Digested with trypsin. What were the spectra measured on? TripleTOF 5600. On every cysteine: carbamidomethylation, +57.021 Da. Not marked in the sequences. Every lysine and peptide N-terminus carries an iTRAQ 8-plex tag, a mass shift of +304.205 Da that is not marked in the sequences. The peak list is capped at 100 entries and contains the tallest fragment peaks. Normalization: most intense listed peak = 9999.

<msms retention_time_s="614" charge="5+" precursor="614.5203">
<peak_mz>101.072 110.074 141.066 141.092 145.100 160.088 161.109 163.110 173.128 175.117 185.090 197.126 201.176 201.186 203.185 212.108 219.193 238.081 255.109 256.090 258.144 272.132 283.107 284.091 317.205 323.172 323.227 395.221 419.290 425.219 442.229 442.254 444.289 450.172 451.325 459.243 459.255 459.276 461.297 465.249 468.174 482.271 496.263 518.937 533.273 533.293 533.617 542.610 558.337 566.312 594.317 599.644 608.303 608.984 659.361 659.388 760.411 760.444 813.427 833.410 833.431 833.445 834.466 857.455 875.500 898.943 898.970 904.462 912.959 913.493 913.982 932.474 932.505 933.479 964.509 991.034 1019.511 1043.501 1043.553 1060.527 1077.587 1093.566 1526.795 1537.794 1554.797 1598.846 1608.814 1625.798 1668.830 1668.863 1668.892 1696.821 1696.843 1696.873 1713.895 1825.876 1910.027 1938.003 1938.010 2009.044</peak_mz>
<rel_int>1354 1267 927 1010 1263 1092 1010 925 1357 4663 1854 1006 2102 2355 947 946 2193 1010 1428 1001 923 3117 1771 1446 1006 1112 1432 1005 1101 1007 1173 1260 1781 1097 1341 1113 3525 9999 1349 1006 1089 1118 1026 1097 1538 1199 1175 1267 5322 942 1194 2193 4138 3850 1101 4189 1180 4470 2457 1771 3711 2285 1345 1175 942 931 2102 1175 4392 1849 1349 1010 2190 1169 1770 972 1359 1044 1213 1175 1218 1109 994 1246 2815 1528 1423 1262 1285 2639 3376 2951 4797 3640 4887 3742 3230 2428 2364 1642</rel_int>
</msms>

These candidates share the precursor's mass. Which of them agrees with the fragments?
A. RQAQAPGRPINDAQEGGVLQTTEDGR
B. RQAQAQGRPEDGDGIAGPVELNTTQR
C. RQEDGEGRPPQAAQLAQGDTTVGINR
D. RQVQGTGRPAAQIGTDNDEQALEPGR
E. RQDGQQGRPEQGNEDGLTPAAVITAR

C, i.e. RQEDGEGRPPQAAQLAQGDTTVGINR.

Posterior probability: 0.99
Labelled peaks: y4 = 459.276, y5 = 558.337, y1 = 175.117, y7 = 760.444, b14++ = 912.959, y6 = 659.388, b8-NH3++ = 608.303, b14+++ = 608.984, b13 = 1696.873, a15 = 1910.027, y2-NH3 = 272.132, b11 = 1554.797, b12++ = 813.427, b15 = 1938.010, b4 = 833.445, b16 = 2009.044, b12-NH3 = 1608.814, b6 = 1019.511, immonium Q = 101.072, b12+++ = 542.610, b12 = 1625.798, b11-NH3 = 1537.794, y8-H2O = 857.455, b14-NH3++ = 904.462, y10 = 1060.527, y9 isotope = 933.479, int. PPQ = 323.172, b11+++ = 518.937, y10-NH3 = 1043.501, y9 = 932.474, int. PPQAA = 465.249, a11 = 1526.795, int. TVG = 258.144